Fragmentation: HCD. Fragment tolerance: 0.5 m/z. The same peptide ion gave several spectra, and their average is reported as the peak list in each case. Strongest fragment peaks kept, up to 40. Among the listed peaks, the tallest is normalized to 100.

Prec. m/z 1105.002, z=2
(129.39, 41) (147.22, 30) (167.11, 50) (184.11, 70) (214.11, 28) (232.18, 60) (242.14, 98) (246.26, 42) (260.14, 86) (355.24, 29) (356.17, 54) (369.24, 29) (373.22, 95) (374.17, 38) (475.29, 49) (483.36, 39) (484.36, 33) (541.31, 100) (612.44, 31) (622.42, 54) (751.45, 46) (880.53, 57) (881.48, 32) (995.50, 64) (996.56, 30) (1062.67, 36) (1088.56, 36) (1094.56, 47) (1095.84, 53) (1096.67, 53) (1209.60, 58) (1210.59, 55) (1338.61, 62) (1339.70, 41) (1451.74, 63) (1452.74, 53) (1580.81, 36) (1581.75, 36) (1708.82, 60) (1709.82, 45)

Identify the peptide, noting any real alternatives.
{"QMIQGAELEDVDEEFNDVK": "99%"}

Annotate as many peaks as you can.
147.22 (y1+); 246.26 (y2+); 475.29 (y4+); 622.42 (y5+); 751.45 (y6+); 880.53 (y7+); 995.50 (y8+); 1094.56 (y9+); 1209.60 (y10+); 1338.61 (y11+); 1451.74 (y12+); 1580.81 (y13+); 1708.82 (y15+); 260.14 (b2+); 373.22 (b3+); 242.14 (b2-H2O+); 355.24 (b3-H2O+); 356.17 (b3-NH3+); 483.36 (b4-H2O+); 541.31 (b5-NH3+); 612.44 (b6-NH3+); 232.18 (a2+); 1095.84 (precursor-H2O++); 881.48 (y7+ isotope); 996.56 (y8+ isotope); 1210.59 (y10+ isotope); 1339.70 (y11+ isotope); 1452.74 (y12+ isotope); 1581.75 (y13+ isotope); 1709.82 (y15+ isotope)

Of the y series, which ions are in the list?
y1, y2, y4, y5, y6, y7, y8, y9, y10, y11, y12, y13 and y15.

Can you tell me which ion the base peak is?
m/z 541.31 is due to b5-NH3+, that is, the first 5 residues (QMIQG), charge 1+ after loss of ammonia.